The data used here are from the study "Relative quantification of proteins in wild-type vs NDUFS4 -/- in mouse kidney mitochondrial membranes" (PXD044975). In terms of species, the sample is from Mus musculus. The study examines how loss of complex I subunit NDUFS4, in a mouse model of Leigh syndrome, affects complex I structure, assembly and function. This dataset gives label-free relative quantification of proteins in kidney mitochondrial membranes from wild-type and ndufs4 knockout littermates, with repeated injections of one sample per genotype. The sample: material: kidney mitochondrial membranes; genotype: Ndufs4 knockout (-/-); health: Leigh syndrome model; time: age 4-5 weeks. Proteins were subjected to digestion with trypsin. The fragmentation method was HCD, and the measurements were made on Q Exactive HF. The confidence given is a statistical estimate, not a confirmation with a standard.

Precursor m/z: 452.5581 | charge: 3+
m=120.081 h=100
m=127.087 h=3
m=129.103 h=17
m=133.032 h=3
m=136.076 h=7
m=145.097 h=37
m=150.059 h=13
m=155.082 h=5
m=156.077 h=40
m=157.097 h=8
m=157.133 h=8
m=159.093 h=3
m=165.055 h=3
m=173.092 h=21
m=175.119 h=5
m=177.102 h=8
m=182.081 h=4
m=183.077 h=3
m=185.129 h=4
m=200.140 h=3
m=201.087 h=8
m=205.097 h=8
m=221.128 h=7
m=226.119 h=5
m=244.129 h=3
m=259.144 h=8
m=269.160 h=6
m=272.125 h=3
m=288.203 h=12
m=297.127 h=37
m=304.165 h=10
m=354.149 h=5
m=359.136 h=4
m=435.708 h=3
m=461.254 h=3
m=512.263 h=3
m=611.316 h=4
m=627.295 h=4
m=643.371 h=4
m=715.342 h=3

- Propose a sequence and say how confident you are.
  TAEALDKDGWLH (prob. 98%)

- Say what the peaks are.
  y1 +H (156.077), y2 +L (269.160), y4 +GW (512.263), y5 +D (627.295), y7++ +DK (435.708), b2 +TA (173.092), b2-H2O (155.082), a2 (145.097), int AEA (272.125), int DGW (359.136), imm W (159.093)

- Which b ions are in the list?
  b2.

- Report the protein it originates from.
  Long-chain-fatty-acid--CoA ligase 1 (Acsl1, P41216), residues 527 to 538.

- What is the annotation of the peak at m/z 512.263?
  Peak m/z 512.263 -> y4: the last 4 residues (GWLH), charge 1+.